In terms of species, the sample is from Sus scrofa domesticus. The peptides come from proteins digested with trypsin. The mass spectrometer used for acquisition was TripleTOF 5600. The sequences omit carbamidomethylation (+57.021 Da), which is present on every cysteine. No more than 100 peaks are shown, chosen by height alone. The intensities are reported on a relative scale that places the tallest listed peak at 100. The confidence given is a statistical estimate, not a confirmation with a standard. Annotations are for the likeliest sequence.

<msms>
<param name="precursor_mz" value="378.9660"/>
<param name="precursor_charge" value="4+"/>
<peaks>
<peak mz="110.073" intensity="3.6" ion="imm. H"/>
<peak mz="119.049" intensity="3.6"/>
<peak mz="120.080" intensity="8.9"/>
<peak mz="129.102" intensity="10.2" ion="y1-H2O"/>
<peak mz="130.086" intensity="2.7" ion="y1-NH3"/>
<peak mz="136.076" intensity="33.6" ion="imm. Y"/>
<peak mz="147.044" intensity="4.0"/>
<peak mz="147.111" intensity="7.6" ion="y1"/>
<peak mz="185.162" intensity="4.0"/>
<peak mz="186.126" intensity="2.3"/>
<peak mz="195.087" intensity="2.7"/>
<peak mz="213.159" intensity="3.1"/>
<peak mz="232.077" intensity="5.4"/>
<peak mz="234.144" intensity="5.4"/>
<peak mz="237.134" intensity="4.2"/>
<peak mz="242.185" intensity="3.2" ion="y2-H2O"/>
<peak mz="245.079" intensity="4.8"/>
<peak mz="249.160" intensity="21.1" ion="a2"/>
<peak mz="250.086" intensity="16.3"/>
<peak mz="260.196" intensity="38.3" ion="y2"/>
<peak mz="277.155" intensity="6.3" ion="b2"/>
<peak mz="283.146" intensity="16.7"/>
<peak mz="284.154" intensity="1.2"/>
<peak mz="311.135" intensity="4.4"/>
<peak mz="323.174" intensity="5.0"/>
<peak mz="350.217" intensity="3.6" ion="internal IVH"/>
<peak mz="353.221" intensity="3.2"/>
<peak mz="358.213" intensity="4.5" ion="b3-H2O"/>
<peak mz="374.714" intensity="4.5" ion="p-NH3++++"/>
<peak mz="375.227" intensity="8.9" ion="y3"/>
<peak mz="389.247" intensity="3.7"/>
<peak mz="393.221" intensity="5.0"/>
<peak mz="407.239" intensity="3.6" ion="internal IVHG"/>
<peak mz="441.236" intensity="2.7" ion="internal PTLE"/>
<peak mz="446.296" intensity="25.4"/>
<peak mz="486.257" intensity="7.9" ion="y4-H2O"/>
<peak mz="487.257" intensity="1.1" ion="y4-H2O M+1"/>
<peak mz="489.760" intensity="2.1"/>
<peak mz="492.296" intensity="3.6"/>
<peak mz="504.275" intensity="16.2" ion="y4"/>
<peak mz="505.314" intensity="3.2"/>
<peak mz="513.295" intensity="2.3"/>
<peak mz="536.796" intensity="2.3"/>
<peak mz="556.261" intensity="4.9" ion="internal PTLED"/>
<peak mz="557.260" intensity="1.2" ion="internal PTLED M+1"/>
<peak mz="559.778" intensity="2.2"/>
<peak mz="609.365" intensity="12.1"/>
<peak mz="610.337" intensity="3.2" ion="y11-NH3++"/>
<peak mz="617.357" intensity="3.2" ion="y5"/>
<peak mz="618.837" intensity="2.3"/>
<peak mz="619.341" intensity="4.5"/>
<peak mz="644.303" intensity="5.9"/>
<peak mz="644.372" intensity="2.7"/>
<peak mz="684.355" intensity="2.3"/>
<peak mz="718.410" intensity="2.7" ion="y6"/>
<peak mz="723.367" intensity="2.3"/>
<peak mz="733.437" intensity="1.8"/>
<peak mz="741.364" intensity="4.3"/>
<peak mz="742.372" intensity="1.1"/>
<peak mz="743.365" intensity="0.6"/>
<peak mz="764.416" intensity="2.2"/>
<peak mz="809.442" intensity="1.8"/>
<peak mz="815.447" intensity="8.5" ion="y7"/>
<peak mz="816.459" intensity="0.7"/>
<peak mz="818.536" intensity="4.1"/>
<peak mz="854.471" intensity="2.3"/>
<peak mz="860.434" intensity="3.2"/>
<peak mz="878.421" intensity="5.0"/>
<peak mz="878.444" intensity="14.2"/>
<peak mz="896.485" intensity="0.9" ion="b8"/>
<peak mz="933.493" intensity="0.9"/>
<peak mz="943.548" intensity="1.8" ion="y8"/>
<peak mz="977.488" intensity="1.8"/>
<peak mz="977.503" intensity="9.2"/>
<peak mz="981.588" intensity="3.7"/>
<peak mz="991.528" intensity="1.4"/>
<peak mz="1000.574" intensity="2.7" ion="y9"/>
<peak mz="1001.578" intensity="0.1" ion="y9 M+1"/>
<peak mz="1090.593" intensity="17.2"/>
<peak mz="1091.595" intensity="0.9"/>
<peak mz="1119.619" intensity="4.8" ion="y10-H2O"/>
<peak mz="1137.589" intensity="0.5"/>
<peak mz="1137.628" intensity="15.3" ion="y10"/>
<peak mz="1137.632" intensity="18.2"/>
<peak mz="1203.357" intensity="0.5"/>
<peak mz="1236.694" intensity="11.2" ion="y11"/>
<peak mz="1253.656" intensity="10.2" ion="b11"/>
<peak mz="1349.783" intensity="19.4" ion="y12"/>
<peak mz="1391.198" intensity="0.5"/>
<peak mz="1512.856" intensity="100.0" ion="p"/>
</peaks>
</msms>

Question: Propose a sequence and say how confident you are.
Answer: YIVHGKPTLEDLK
Match probability: 99%
Alternatives: none

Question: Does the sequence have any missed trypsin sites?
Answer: None present.

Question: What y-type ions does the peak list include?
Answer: y1, y2, y3, y4, y5, y6, y7, y8, y9, y10, y11 and y12.